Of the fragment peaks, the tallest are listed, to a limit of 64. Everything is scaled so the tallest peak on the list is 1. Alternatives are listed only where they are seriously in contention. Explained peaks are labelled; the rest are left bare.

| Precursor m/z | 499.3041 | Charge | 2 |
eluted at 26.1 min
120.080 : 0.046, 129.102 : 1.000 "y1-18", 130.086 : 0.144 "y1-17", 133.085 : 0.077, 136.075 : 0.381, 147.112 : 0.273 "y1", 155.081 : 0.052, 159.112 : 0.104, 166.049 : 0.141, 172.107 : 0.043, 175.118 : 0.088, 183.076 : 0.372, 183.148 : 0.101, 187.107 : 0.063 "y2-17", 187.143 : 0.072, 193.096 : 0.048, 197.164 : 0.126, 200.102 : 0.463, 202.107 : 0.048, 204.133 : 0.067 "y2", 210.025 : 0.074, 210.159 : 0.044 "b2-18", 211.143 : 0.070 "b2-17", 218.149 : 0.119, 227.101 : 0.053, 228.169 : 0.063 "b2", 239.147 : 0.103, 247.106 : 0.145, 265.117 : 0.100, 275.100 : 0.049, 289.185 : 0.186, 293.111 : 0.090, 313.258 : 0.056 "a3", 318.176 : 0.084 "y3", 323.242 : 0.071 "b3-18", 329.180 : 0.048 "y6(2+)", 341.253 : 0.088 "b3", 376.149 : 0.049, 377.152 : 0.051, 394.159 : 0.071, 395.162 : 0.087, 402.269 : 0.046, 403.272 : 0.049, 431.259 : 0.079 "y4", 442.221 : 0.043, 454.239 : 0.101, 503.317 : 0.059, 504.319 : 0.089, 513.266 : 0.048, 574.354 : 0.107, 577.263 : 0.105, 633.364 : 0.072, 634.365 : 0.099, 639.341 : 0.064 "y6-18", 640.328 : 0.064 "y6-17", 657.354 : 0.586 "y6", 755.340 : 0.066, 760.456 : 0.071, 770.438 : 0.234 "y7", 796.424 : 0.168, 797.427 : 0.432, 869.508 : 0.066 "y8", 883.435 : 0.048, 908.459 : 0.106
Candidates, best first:
1. KVIPELNGK (almost certain, 99%)
Mass error: -3.1 ppm | Matched intensity: 39% | Order not fixed by the main ion series: P4-E5

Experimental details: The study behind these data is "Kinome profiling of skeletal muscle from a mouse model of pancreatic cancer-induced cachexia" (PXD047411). Sample organism: Mus musculus. The study examines how pancreatic cancer-induced cachexia changes the active kinome of skeletal muscle. Mice received orthotopic pancreatic cancer cells or a sham surgery. Quadriceps muscle was collected when tumour-bearing mice showed cachexia and was profiled by kinase inhibitor bead enrichment and LC-MS/MS. The sample: strain: C57BL/6J; material: quadriceps muscle; extract: multiplexed kinase inhibitor bead enrichment. The protease here was trypsin. The measurements used Q Exactive HF as the mass spectrometer and HCD for fragmentation.